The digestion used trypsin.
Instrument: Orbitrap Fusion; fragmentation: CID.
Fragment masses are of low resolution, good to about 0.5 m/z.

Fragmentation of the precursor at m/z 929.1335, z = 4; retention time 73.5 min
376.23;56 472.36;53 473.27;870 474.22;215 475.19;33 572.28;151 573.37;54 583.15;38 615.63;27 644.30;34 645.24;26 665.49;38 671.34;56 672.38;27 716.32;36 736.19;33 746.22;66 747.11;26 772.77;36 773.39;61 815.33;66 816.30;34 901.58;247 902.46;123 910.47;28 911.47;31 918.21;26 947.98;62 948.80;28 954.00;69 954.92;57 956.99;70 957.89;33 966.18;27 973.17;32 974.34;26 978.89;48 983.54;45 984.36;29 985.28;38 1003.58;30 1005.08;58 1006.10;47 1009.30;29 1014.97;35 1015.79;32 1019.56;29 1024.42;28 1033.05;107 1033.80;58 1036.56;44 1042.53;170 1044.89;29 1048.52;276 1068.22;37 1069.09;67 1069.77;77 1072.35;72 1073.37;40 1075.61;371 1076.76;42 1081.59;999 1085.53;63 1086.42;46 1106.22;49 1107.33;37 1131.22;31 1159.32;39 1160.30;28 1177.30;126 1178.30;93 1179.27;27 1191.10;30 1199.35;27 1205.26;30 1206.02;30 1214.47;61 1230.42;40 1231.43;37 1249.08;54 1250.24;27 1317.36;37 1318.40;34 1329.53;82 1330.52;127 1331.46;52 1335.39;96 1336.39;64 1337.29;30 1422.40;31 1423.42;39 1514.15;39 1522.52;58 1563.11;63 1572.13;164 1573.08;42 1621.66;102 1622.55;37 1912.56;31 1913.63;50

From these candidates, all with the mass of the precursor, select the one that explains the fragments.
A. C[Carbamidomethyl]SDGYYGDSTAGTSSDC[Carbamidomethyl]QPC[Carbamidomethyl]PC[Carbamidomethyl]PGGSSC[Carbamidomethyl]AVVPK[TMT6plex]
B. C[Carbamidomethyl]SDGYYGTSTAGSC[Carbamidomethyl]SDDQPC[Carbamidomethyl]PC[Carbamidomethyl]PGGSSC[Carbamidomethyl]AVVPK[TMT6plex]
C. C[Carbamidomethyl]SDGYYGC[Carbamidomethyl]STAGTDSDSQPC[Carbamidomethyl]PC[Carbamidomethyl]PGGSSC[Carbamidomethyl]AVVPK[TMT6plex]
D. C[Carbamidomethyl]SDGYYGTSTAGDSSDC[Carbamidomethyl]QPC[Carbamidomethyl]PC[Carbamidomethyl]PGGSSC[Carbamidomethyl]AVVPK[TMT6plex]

(A)
Matched b and y ions: 19 for A, 13 for B, 14 for C and 15 for D.

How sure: 99%
Ion assignments:
- 376.23: y1
- 473.27: y2
- 572.28: y3
- 671.34: y4
- 902.46: y6
- 644.30: y11²⁺
- 772.77: y13²⁺
- 901.58: y15²⁺
- 583.15: b5
- 746.22: b6
- 918.21: b8
- 1106.22: b10
- 1177.30: b11
- 1335.39: b13
- 1422.40: b14
- 1912.56: b18
- 1159.32: b11-H2O
- 1317.36: b13-H2O
- 474.22: y2 isotope
- 573.37: y3 isotope
- 672.38: y4 isotope
- 747.11: b6 isotope
- 1107.33: b10 isotope
- 1160.30: b11-H2O isotope
- 1178.30: b11 isotope
- 1318.40: b13-H2O isotope
- 1336.39: b13 isotope